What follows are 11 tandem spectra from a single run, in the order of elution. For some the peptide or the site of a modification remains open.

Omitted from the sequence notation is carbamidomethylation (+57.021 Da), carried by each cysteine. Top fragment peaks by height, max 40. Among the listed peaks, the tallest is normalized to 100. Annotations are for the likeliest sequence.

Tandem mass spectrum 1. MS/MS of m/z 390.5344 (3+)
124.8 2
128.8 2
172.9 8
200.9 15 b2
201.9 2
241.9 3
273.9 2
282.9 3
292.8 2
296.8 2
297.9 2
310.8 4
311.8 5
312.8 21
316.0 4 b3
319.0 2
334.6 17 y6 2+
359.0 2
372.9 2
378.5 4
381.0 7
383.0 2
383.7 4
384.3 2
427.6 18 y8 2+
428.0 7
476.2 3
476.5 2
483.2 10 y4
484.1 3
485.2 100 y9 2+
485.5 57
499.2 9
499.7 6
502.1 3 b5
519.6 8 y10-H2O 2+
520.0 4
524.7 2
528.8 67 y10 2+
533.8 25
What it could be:
* LSDAN(+0.98)GKPNPR, probability 0.98
Modified residues: deamidation on N5; Order not fixed by the main ion series: A4-N5, G6-K7, P8-R11

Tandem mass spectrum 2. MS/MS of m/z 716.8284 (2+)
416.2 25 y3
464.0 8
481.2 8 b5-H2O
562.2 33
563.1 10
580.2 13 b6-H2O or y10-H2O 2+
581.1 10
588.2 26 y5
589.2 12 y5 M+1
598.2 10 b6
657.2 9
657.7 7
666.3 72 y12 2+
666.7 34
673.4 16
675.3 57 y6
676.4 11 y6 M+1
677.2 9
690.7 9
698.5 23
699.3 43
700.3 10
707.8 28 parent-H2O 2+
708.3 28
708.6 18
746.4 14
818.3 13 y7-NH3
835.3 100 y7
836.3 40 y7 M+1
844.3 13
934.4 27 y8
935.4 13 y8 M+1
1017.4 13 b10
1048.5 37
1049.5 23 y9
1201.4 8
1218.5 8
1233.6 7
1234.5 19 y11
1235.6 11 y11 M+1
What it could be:
* TPGQN(+0.98)VCSGDQIR, probability 0.65
* TPGQ(+0.98)NVCSGDQIR, probability 0.30

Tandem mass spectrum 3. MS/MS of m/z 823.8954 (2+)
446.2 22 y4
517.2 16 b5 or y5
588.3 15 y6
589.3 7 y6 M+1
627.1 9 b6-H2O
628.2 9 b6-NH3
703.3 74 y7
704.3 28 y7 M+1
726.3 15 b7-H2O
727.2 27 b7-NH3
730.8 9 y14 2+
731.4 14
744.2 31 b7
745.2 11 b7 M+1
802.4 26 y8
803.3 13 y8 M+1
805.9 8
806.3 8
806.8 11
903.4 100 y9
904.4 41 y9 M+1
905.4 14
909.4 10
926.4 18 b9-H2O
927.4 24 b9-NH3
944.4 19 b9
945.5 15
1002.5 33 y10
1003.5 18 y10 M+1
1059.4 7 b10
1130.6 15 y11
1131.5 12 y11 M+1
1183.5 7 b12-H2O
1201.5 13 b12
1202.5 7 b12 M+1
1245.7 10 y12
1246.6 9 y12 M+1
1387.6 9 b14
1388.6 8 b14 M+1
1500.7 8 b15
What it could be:
* DATNDQVTVDAAN(+0.98)AIK, probability 0.90
Modified residues: deamidation on N13; Order not fixed by the main ion series: D1-A2, T3-N4, N13-A14

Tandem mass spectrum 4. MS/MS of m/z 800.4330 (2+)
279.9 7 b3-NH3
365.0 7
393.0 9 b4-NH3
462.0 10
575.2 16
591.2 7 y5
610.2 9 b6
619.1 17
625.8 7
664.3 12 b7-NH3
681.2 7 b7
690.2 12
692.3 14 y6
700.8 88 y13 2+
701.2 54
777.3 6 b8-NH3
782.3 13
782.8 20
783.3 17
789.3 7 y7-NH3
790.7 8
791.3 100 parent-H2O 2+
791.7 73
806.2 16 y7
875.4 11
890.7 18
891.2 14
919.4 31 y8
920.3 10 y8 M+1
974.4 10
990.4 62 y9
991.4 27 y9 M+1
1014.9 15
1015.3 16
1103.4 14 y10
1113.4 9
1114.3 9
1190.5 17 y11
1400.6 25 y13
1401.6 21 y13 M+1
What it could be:
* QAPISIALNTN(+0.98)EVTK, probability 0.90
Modified residues: deamidation on N11; Order not fixed by the main ion series: Q1-A2, P3-I4, N11-K15

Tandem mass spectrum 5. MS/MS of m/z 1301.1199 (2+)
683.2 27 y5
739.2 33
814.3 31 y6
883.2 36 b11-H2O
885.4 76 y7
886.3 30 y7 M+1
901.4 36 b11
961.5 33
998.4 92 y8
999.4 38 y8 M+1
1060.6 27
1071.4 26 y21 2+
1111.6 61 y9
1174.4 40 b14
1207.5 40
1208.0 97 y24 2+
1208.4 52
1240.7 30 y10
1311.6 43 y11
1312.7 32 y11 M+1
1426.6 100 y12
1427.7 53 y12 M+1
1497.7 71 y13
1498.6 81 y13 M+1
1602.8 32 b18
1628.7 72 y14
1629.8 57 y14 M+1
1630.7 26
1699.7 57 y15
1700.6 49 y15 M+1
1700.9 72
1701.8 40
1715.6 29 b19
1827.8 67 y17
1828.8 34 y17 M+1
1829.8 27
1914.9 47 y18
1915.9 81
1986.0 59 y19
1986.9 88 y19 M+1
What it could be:
* ADGSQGVASGAAMADAEIIAMNWHVK via the M+1 peak, probability 0.99
Modified residues: none; Order not fixed by the main ion series: A1-D2, G3-Q5, G6-V7, G10-A11, N22-K26

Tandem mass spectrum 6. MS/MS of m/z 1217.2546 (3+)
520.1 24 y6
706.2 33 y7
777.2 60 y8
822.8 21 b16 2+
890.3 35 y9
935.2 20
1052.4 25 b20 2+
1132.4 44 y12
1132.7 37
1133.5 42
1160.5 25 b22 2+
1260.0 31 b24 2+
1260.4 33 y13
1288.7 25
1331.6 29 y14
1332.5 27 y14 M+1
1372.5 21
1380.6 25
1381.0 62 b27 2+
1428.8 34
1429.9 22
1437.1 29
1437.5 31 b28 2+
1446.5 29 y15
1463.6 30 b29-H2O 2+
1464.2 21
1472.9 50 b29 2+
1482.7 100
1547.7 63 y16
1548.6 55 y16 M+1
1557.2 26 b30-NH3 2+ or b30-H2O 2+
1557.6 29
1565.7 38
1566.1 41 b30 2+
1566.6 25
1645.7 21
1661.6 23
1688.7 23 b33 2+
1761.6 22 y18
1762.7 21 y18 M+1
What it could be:
* NISSGVAHVNSTFN(+0.98)NTMITITDAQGNAIAWSSAGAK, probability 0.25
* N(+0.98)ISSGVAHVNSTFNNTMITITDAQGNAIAWSSAGAK, probability 0.25
* NISSGVAHVN(+0.98)STFNNTMITITDAQGNAIAWSSAGAK, probability 0.20
* NISSGVAHVNSTFNN(+0.98)TMITITDAQGNAIAWSSAGAK, probability 0.15

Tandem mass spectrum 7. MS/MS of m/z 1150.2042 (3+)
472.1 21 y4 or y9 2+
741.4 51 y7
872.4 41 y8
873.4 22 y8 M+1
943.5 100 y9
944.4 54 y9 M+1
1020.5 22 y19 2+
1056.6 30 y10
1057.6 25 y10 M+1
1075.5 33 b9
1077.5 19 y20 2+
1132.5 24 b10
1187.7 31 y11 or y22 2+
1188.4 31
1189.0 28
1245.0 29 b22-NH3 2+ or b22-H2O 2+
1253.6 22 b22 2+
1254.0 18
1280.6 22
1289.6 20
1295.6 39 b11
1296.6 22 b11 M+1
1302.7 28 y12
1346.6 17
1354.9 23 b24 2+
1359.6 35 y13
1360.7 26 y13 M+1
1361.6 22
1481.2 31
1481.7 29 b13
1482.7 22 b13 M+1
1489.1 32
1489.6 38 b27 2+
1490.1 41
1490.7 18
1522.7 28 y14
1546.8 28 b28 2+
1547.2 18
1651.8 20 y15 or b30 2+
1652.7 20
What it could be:
* VLDKNEDNFGYN(+0.98)AQTSEYGDMIAMGIVDPLK, probability 0.60
* VLDKNEDNFGYNAQ(+0.98)TSEYGDMIAMGIVDPLK, probability 0.10
* VLDKN(+0.98)EDNFGYNAQTSEYGDMIAMGIVDPLK, probability 0.10
* VLDKNEDN(+0.98)FGYNAQTSEYGDMIAMGIVDPLK, probability 0.10

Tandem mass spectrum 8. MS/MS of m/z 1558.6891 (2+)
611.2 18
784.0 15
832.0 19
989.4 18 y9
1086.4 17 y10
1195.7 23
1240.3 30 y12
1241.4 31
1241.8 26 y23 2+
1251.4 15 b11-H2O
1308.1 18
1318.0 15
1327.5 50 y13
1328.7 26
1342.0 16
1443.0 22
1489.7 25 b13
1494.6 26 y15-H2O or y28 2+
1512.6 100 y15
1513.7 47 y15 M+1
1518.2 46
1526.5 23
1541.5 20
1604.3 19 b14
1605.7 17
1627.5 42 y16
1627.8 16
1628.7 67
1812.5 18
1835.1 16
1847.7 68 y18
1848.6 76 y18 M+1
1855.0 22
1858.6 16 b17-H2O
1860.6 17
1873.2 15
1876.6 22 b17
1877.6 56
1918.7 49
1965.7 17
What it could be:
* EMADGMTAYLWGYN(+0.98)GQSPGPTIEAVEGDR, probability 0.85
Modified residues: deamidation on N14; Order not fixed by the main ion series: E1-M6, T7-W11, G12-Y13, G15-Q16, P18-G19, T21-R29

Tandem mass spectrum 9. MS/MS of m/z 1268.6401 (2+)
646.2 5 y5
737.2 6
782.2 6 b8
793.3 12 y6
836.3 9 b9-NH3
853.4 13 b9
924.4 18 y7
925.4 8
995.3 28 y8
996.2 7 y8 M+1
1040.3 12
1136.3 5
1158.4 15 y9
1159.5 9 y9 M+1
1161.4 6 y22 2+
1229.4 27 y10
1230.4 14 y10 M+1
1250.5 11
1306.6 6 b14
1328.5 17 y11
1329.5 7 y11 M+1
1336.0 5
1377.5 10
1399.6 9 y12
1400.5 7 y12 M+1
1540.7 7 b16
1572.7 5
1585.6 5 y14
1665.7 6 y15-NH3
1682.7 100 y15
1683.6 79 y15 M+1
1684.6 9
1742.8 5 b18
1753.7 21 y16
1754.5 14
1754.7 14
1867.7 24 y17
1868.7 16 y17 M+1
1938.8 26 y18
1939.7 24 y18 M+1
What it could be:
* VN(+0.98)GVLLANAPGEAVAYAMFNLEDR via the M+1 peak, probability 0.75
* VNGVLLAN(+0.98)APGEAVAYAMFNLEDR via the M+1 peak, probability 0.15

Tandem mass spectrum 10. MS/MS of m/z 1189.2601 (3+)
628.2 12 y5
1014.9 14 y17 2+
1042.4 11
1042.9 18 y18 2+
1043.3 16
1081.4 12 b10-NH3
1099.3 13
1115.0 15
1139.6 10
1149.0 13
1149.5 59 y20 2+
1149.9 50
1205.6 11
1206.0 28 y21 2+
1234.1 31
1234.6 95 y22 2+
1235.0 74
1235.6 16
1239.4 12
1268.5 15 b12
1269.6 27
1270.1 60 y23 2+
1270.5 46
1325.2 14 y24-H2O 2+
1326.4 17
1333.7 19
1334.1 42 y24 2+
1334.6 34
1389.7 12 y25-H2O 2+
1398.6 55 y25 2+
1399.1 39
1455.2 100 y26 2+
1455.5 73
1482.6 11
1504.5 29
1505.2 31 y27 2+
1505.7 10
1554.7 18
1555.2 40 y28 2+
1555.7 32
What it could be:
* DNNLTVLEQAGLNVGFLAYN(+0.98)TQMAPFDKPEVR, probability 0.45
* DNNLTVLEQAGLN(+0.98)VGFLAYNTQMAPFDKPEVR, probability 0.15
* DNNLTVLEQAGLNVGFLAYNTQ(+0.98)MAPFDKPEVR, probability 0.15

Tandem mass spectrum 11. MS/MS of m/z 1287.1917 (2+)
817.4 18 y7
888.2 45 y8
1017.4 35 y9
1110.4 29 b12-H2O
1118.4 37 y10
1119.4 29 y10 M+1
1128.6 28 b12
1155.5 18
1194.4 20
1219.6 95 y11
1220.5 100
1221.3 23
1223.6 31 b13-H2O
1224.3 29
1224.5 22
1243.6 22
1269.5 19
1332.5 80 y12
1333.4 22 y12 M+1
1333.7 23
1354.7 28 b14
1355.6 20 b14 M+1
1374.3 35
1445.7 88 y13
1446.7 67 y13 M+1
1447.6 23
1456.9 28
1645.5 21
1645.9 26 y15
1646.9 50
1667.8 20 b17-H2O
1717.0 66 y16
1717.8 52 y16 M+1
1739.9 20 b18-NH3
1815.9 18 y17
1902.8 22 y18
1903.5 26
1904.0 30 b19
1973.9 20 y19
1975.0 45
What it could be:
* TALQN(+0.98)AASVASLLITTEAM(+15.99)IAELPK, probability 0.65
* TALQ(+0.98)NAASVASLLITTEAM(+15.99)IAELPK, probability 0.20

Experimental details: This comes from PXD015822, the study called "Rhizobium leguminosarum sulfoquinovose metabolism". Sample: Rhizobium cf. leguminosarum. Sample details: material: whole cell lysate; treatment: sulfoquinovose. Proteins were digested with trypsin. The mass spectrometer used was LTQ Orbitrap Elite, with CID as the fragmentation method. Fragment tolerance: 0.5 m/z.